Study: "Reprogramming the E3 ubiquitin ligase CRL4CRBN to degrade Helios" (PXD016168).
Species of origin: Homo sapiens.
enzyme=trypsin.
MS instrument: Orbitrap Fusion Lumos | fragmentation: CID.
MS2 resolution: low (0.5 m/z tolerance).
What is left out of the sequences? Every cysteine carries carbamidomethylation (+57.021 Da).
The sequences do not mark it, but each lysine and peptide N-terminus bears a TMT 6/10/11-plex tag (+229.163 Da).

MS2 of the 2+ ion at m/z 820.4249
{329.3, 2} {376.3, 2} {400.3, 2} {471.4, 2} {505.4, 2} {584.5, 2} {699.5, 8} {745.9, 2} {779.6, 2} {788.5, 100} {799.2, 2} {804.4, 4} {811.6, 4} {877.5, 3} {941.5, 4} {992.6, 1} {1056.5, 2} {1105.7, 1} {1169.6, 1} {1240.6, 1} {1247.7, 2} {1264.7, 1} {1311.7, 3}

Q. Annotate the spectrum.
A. b5 (699.5), y5 (941.5), precursor-H2O++ (811.6), y9 (1311.7), b3 (471.4), b9-NH3 (1247.7), y6 (1056.5), b4 (584.5), b1 (329.3), b2 (400.3), y1 (376.3), y2 (505.4), b9 (1264.7)

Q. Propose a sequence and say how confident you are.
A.
1) VAALDCM[Oxidation]EEK [99%]